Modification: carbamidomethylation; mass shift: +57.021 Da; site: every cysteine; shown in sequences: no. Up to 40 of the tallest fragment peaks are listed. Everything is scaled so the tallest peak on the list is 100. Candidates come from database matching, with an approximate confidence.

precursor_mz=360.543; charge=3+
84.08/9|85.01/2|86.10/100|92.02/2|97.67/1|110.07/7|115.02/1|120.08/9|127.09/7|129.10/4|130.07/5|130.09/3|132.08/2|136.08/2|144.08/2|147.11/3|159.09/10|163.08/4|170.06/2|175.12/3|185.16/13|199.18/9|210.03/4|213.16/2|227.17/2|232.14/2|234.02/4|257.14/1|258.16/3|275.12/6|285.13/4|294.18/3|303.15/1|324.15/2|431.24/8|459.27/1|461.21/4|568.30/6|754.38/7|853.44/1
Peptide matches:
1) ILVWHHFK, firm
Modifications: none | Chemical formula: C55H78N14O9 | Backbone bonds with an ion: 6 of 7 | Measured neutral mass: 1078.607 Da | Stretches of unproven order: none
Fragment assignments: {"84.08": "Imm-K-NH3", "86.10": "Imm-L/I", "110.07": "Imm-H", "120.08": "Imm-F", "129.10": "y1-H2O", "130.09": "y1-NH3", "147.11": "y1", "159.09": "Imm-W", "185.16": "int. LV-CO", "199.18": "a2", "213.16": "int. LV", "227.17": "b2", "257.14": "int. HF-CO", "275.12": "int. HH", "285.13": "int. HF", "294.18": "y2", "324.15": "int. WH", "431.24": "y3", "461.21": "int. WHH", "568.30": "y4", "754.38": "y5", "853.44": "y6"}

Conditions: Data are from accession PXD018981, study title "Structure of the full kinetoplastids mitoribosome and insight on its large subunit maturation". The study covers Leishmania tarentolae and Trypanosoma cruzi cruzi. Protein digestion was performed with trypsin. Data were collected with HCD fragmentation on Q Exactive.